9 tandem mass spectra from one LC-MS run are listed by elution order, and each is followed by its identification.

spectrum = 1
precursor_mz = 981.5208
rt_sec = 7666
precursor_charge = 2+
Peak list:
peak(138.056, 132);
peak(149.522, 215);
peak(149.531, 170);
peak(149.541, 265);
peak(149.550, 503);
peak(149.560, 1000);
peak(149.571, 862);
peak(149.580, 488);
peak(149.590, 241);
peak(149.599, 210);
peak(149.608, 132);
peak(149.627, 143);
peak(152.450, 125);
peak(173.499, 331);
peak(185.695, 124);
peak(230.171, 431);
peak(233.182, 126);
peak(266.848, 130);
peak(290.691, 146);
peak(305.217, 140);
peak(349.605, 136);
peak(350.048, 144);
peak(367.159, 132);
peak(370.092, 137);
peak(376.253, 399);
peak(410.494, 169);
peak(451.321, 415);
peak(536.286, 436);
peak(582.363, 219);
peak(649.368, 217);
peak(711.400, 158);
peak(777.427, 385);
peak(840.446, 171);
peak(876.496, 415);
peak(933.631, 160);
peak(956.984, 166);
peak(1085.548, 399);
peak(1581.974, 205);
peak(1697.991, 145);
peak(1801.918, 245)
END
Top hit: [+304.2071]-AC[+57.0215]LQVGTSEEMK[+304.2071] picked at isotope +1
Estimated confidence: secure, 99%
Matched peaks: intact tag (305.217) | b1 (376.253) | y1 (451.321) | b2 (536.286) | y2 (582.363) | b3 (649.368) | y3 (711.400) | b4 (777.427) | y4 (840.446) | b5 (876.496) | y7 (1085.548)

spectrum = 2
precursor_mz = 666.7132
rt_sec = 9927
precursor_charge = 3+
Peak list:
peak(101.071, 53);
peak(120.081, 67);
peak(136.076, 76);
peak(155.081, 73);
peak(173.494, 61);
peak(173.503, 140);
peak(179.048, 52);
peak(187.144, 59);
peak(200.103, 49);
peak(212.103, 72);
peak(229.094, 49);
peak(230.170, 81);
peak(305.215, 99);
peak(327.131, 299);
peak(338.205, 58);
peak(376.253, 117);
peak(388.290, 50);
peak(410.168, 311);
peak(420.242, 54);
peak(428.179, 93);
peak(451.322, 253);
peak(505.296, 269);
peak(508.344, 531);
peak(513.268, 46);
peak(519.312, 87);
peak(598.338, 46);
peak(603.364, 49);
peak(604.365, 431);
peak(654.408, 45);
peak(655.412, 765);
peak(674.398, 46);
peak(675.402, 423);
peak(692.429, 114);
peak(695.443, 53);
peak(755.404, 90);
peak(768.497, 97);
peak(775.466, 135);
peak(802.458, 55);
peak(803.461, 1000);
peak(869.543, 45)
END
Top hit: [+304.2071]-AQ[+0.9840]VAQPGGDTIFGK[+304.2071]
Estimated confidence: secure, 99%
Matched peaks: immonium Q (101.071) | immonium F (120.081) | internal PG (155.081) | internal AQ (200.103) | internal PGG (212.103) | intact tag (305.215) | internal PGGD (327.131) | b1 (376.253) | internal PGGDT (428.179) | y1 (451.322) | b2 (505.296) | y2 (508.344) | y9++ (598.338) | b3 (604.365) | y3 (655.412) | b4 (675.402) | y4 (768.497) | a5 (775.466) | b5 (803.461) | y5 (869.543)

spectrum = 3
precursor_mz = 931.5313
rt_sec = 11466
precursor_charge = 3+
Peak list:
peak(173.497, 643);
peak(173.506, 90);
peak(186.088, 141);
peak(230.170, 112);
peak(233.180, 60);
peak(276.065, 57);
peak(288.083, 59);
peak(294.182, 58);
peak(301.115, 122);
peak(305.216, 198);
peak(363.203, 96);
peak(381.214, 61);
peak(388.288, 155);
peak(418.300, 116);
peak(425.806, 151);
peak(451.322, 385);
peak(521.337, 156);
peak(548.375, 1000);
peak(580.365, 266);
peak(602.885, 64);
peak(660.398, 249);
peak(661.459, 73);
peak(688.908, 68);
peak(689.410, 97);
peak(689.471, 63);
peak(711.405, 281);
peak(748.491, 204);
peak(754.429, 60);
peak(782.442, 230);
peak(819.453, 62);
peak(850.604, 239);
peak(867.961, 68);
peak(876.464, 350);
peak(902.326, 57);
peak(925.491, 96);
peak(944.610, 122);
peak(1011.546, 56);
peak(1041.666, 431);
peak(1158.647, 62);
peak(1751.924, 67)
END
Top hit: [+304.2071]-LK[+304.2071]PQEN[+0.9840]GMEDPPVSLPK[+304.2071]
Estimated confidence: secure, 98%
Matched peaks: internal PPV (294.182) | intact tag (305.216) | internal PPVS (381.214) | b1 (418.300) | b2++ (425.806) | y1 (451.322) | y7++ (521.337) | y2 (548.375) | b5++ (602.885) | b6++ (660.398) | y3 (661.459) | b7++ (688.908) | b7++ iso1 (689.410) | y4 (748.491) | b8++ (754.429) | b2 (850.604) | b10++ (876.464) | y6 (944.610) | y7 (1041.666) | b10 (1751.924)

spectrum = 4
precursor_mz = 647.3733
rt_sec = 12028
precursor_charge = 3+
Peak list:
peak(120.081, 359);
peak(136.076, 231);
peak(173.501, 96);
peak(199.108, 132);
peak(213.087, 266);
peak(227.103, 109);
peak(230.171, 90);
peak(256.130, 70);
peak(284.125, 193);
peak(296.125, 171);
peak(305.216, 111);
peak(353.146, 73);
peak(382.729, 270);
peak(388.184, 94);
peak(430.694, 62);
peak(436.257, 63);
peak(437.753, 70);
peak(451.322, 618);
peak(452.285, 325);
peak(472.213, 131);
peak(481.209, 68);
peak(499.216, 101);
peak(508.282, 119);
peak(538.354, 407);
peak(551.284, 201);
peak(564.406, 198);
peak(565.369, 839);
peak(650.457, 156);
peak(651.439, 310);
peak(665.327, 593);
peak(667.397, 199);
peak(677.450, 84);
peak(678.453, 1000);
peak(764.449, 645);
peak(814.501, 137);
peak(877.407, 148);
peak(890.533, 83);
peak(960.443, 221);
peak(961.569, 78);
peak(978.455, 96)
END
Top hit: [+304.2071]-FLIPN[+0.9840]ASQPESK[+304.2071]
Estimated confidence: probable, 95%
Matched peaks: immonium F (120.081) | internal PE-CO (199.108) | internal PN[+0.9840] (213.087) | internal PE (227.103) | internal PN[+0.9840]A (284.125) | intact tag (305.216) | y4++ (382.729) | y5-H2O++ (437.753) | y1 (451.322) | b1 (452.285) | internal PN[+0.9840]ASQ (499.216) | y2 (538.354) | b2 (565.369) | a3 (650.457) | y3 (667.397) | b3 (678.453) | y4 (764.449) | b5 (890.533) | b6 (961.569)

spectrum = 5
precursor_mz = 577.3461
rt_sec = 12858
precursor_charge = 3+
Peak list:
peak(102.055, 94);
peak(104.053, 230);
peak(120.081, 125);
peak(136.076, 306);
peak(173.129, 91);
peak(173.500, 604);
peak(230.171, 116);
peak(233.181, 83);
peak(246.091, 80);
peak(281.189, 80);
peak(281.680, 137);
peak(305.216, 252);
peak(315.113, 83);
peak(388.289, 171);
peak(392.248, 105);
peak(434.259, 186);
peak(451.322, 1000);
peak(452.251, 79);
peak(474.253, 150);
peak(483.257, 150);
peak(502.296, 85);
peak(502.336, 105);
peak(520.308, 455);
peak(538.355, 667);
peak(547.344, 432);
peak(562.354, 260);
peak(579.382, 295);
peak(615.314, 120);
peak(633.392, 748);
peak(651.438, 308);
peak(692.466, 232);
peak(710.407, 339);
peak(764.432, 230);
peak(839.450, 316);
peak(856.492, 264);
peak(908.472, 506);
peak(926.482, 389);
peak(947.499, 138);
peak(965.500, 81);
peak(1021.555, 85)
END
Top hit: [+304.2071]-SQIMNSLLSK[+304.2071] picked at isotope +1
Estimated confidence: secure, 99%
Matched peaks: immonium M (104.053) | intact tag (305.216) | b1 (392.248) | y1 (451.322) | b2-H2O (502.296) | b2 (520.308) | y2 (538.355) | b3 (633.392) | y3 (651.438) | b4 (764.432) | b6-H2O (947.499) | b6 (965.500)

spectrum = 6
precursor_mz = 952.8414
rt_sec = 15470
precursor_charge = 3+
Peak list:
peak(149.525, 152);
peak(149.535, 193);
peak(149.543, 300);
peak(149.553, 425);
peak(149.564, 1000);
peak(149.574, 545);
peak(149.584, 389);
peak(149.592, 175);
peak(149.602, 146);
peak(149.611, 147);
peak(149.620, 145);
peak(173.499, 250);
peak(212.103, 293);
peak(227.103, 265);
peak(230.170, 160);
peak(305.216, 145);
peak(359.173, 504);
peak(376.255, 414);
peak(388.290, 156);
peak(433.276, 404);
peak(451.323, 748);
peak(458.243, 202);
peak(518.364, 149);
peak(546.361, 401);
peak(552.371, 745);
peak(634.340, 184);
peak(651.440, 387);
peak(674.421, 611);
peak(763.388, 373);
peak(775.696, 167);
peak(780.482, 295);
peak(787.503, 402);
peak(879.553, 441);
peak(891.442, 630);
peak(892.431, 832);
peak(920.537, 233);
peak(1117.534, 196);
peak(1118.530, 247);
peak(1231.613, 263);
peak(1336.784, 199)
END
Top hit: [+304.2071]-AEEQ[+0.9840]EPELTSTPNFVVEVTK[+304.2071]
Estimated confidence: secure, 98%
Matched peaks: intact tag (305.216) | internal PNF (359.173) | b1 (376.255) | y1 (451.323) | internal PNFV (458.243) | y2 (552.371) | b3 (634.340) | y3 (651.440) | b4 (763.388) | y4 (780.482) | y5 (879.553) | b5 (892.431) | b7 (1118.530) | b8 (1231.613) | y9 (1336.784)

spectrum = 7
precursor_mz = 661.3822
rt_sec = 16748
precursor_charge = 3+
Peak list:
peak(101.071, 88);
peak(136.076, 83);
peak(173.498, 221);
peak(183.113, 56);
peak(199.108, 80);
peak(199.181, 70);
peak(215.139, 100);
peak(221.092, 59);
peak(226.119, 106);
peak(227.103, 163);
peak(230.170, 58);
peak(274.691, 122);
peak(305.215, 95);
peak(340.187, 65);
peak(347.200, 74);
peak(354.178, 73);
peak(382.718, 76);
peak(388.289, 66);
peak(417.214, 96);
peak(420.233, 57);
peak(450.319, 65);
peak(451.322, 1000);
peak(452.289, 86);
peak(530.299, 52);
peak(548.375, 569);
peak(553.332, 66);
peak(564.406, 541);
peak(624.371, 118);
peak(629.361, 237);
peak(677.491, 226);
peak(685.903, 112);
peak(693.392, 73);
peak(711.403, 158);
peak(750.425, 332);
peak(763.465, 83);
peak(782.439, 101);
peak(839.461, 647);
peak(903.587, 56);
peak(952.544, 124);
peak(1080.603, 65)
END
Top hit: YGLTLLTTTDPELIK[+304.2071]
Estimated confidence: probable, 90%
Matched peaks: immonium Y (136.076) | b2 (221.092) | intact tag (305.215) | internal PEL (340.187) | b4-H2O (417.214) | y1 (451.322) | b5-H2O (530.299) | y2 (564.406) | y3 (677.491) | y5 (903.587)

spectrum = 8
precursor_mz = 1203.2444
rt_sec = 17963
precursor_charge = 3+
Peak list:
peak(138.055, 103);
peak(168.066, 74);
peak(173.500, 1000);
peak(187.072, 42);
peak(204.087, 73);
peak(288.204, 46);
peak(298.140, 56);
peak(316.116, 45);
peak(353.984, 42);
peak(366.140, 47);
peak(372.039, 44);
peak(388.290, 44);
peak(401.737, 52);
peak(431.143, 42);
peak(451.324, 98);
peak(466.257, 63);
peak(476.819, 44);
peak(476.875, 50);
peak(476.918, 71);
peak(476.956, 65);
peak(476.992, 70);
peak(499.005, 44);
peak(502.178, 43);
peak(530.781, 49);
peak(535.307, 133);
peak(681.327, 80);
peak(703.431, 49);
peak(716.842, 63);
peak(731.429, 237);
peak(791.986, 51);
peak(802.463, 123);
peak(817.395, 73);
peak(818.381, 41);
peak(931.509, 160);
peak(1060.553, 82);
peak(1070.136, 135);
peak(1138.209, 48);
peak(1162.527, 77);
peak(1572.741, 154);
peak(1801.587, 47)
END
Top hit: [+304.2071]-TEPVAEEGEDAVTMLSAPEALTEEEQEELR picked at isotope +1
Estimated confidence: probable, 90%
Matched peaks: y2 (288.204) | internal APE (298.140) | internal EEG (316.116) | internal EGED (431.143) | b2 (535.307) | a4 (703.431) | b4 (731.429) | b5 (802.463) | b6 (931.509) | b7 (1060.553) | y9 (1162.527) | y13 (1572.741)

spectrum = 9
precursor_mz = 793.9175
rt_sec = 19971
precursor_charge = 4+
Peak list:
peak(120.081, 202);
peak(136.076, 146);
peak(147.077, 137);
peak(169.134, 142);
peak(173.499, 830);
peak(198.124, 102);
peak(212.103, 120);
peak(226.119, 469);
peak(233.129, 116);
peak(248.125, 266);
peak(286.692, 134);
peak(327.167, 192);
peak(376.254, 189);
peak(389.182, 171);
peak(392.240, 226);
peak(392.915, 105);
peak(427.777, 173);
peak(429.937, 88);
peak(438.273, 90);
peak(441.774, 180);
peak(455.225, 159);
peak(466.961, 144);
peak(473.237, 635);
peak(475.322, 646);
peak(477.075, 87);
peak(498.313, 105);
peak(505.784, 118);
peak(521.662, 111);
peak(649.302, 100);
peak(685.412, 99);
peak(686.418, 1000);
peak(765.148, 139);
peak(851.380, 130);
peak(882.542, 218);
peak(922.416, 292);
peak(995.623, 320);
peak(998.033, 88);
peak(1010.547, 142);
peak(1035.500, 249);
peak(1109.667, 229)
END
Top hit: [+304.2071]-AVPNPVINPYQPAPPSGYFMAAIPQTQ
Estimated confidence: probable, 90%
Matched peaks: immonium F (120.081) | immonium Y (136.076) | y1 (147.077) | internal QP-CO (198.124) | internal PN (212.103) | internal QP (226.119) | y2 (248.125) | internal PQT (327.167) | b1 (376.254) | internal PYQ (389.182) | y4-H2O (455.225) | y4 (473.237) | b2 (475.322) | internal PPSGYF (649.302) | b4 (686.418) | b6 (882.542) | b7 (995.623) | b8 (1109.667)

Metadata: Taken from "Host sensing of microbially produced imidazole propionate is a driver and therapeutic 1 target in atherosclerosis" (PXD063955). Sampled organism(s): Mus musculus. Protease used: trypsin. Fragment spectra were generated by HCD and measured on Orbitrap Fusion.